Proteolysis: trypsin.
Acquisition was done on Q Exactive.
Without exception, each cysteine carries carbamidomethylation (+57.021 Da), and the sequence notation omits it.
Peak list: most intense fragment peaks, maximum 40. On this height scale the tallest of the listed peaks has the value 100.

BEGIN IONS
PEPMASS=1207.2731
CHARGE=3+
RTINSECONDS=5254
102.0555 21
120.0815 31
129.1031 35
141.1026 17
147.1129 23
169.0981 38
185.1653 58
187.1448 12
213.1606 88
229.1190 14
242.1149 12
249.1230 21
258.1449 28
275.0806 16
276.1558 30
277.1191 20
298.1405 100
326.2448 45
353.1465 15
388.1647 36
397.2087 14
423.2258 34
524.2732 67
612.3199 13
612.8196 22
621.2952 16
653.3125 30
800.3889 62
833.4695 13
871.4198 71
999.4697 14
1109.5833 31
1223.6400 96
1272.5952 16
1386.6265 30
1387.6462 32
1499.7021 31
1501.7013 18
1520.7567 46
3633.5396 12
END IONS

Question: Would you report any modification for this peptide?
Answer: None to report.

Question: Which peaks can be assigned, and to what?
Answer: 147.1129 (y1+), 276.1558 (y2+), 423.2258 (y3+), 524.2732 (y4+), 653.3125 (y5+), 800.3889 (y6+), 871.4198 (y7+), 999.4697 (y8+), 1272.5952 (y10+), 1386.6265 (y11+), 1499.7021 (y12+), 213.1606 (b2+), 326.2448 (b3+), 833.4695 (b7+), 1109.5833 (b9+), 1223.6400 (b10+), 612.3199 (b10++), 1520.7567 (b13+), 129.1031 (y1-H2O+), 258.1449 (y2-H2O+), 185.1653 (a2+), 141.1026 (int. PA-CO), 169.0981 (int. PA), 229.1190 (int. EV), 249.1230 (int. TF), 275.0806 (int. NC), 277.1191 (int. FE), 298.1405 (int. PAE), 388.1647 (int. LNC), 397.2087 (int. PAEV), 102.0555 (imm E), 120.0815 (imm F)

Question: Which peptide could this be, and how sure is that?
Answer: VLLYKDTFENPAEVESATLLNCLQAFETFEK
P(correct): 99%

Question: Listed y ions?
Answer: y1, y2, y3, y4, y5, y6, y7, y8, y10, y11 and y12.

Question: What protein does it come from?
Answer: Oligopeptidase F (pepF, A0A0B7GXV6, Treponema phagedenis), residues 43 to 73.